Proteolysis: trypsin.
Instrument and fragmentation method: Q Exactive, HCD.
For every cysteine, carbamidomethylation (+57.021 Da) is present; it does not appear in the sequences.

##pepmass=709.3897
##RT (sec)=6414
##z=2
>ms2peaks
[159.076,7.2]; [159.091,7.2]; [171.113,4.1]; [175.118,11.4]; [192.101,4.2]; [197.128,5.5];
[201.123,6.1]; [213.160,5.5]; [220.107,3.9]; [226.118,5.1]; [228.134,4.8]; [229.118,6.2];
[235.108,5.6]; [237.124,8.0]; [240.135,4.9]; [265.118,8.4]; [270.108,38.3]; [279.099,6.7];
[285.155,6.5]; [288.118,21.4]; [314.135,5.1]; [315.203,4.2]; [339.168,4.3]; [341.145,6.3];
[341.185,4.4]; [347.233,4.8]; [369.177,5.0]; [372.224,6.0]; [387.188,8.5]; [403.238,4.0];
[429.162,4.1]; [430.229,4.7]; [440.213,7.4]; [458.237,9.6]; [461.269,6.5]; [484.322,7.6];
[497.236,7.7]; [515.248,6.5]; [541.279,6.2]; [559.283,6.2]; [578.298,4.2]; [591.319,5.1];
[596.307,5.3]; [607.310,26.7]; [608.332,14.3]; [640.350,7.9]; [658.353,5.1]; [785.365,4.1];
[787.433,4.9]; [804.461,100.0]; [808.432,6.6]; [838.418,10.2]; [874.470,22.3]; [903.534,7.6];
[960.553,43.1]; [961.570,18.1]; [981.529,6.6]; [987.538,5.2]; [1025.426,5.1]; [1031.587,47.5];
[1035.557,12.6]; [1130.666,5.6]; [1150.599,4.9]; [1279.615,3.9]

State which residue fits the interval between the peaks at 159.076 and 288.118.
The spacing of 129.042 matches glutamate (E), whose residue mass is 129.043.

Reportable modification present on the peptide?
No, none.

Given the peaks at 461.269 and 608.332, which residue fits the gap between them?
They sit 147.063 apart, and that matches phenylalanine (F) (residue mass 147.068).

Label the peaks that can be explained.
804.46 -> y7, 1031.59 -> y10, 960.55 -> y9, 270.11 -> b3-H2O, 288.12 -> b3, 608.33 -> y5, 458.24 -> int PVFN, 387.19 -> b4, 497.24 -> b6-H2O, 903.53 -> y8, 440.21 -> b5-H2O, 159.08 -> b2, 461.27 -> y4, 515.25 -> b6, 229.12 -> int EV, 201.12 -> int TV, 1130.67 -> y11, 197.13 -> int VP, 596.31 -> b7-H2O, 591.32 -> y5-NH3, 658.35 -> int PVFNTV, 369.18 -> b4-H2O, 787.43 -> y7-NH3, 347.23 -> y3, 228.13 -> int VAG, 171.11 -> int VA

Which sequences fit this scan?
GTEVAGVPVFNTVK
Conf.: secure, 99%

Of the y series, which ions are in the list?
y3, y4, y5, y7, y8, y9, y10 and y11.

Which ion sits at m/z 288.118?
The ion at m/z 288.118 is b3, corresponding to the first 3 residues (GTE), charge 1+.

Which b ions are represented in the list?
b2, b3, b4 and b6.

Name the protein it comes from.
Succinyl-CoA ligase alpha subunit (sucD1, O67729), residues 73 to 86.